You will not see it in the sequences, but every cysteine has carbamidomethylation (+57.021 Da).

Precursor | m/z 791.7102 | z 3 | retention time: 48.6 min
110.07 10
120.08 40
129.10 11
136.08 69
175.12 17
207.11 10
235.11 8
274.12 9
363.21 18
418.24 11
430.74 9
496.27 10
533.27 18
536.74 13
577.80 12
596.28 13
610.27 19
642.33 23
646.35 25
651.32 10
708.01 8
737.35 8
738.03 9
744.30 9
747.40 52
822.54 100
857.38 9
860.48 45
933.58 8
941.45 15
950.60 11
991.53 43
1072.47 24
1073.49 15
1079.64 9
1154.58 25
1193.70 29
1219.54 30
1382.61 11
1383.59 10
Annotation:
136.08  imm Y
747.40  y6
860.48  y7
991.53  y8
120.08  imm F
1219.54  b10
1154.58  y9
646.35  y5
1072.47  b9
642.33  y10-18^2
610.27  b10^2
533.27  y4
175.12  y1
941.45  y15^2
536.74  b9^2
577.80  y9^2
418.24  y3
1382.61  b11
496.27  y8^2
110.07  imm H
207.11  a2
651.32  y10^2
857.38  b7
430.74  y7^2
744.30  b6
737.35  y18^3
235.11  b2
Putative IDs:
  YAQEHDITNFYMLTLDKDR: 0.99
Modified residues: none
Chemical formula: C105H157N27O34S
Monoisotopic mass: 2372.1107 Da
Matched intensity: 69%
Cleavages seen: 14 of 18
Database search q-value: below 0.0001
Measured neutral mass: 2372.109 Da

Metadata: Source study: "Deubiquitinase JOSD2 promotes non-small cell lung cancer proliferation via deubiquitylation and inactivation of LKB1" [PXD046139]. The sample originates from Homo sapiens. Conditions of this sample: material: cell lysate affinity pull-down. Proteins were subjected to digestion with trypsin. The peptide ions were fragmented by HCD; the mass spectrometer was Q Exactive Plus.